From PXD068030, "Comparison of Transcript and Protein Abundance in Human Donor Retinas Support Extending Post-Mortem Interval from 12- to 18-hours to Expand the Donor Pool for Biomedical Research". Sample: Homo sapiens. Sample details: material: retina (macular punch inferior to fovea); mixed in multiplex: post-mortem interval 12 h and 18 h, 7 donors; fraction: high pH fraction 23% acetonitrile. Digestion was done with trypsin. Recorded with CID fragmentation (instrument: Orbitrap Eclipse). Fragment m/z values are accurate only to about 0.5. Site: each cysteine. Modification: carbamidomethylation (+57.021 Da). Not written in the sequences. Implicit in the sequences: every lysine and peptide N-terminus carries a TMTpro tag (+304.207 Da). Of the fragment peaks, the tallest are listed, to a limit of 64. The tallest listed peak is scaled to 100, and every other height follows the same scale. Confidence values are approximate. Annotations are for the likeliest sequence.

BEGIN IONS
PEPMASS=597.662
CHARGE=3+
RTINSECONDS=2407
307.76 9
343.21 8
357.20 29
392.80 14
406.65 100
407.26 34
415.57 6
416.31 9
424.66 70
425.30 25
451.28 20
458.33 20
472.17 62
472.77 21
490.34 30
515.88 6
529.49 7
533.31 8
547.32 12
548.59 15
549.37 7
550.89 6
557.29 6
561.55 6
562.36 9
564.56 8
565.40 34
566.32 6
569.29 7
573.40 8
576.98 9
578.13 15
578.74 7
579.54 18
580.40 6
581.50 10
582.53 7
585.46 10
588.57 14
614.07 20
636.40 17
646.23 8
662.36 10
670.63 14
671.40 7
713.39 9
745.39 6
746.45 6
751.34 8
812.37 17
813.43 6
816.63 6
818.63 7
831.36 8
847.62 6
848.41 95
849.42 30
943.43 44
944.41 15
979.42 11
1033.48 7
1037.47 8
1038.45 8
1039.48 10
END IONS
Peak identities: 307.76 (b3++); 357.20 (b4++); 406.65 (b5++); 424.66 (y5++); 451.28 (y1); 472.17 (b6++); 490.34 (y6++); 547.32 (y2-H2O); 557.29 (b2); 565.40 (y2); 566.32 (y2 13C); 569.29 (b8-H2O++); 578.13 (b8++); 636.40 (y3); 670.63 (b10++); 713.39 (b4); 751.34 (y4); 812.37 (b5); 813.43 (b5 13C); 831.36 (y5-NH3); 848.41 (y5); 849.42 (y5 13C); 943.43 (b6); 944.41 (b6 13C); 979.42 (y6)
Matches:
#1 N(+0.98)HGVVMPDANK | confident
Modified residues: deamidation on N1
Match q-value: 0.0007
Protein: Methylmalonate-semialdehyde/malonate-semialdehyde dehydrogenase [acylating], mitochondrial (ALDH6A1, Q02252)
Neutral mass: 1789.964 Da
Order taken from the database: N1-H2